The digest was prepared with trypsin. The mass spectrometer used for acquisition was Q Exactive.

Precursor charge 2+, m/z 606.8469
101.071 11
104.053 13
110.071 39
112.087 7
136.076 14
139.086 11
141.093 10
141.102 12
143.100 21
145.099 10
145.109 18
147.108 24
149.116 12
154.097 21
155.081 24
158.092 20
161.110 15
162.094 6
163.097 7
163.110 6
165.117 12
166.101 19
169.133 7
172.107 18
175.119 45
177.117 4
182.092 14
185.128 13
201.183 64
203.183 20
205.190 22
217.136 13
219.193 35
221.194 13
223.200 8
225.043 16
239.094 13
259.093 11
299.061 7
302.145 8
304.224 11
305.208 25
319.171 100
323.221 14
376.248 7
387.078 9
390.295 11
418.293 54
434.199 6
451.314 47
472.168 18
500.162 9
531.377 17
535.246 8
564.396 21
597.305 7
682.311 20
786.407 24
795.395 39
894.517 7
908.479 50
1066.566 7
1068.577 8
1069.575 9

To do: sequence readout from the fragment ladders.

Charge 2+ and m/z 606.8469 put the neutral mass of the precursor at 1211.679 Da.

y-ion series, C-terminus onward, starting at 19.018 (water plus a proton):
y1 175.119: +156.101 = R
y3 319.171: +144.052 = a gap that could be G + S
y4 434.199: +115.028 = D
y5 535.246: +101.047 = T
y6 682.311: +147.065 = F
y7 795.395: +113.084 = L/I
Step from the final y ion to the whole peptide (MH+): 417.29 = L/I with the terminal +304.21

The b-ion series, read from the N-terminus, with a start of 1.007 (one proton):
b1 418.293: +417.286 = L/I with the terminal +304.21
b2 531.377: +113.084 = L/I
b? 894.517: +363.140 = a gap, left open
End of the b ladder to MH+ - H2O: 300.16 = a gap, left open

What the steps support is [iTRAQ8plex]-LLFTD<gap 144.052>R; they leave the rest open. Mass does not tell L from I, so L stands for either.

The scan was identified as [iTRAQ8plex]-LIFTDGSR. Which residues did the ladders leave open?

- GS: calculated 144.053, observed 144.052
The peptide's calculated mass is 1211.682 Da.

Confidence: secure
Fragment annotation:
112.09  Imm-R-NH3
158.09  y1-NH3
175.12  y1
302.15  y3-NH3
319.17  y3
390.30  a1
418.29  b1
434.20  y4
531.38  b2
535.25  y5
682.31  y6
795.40  y7
894.52  b5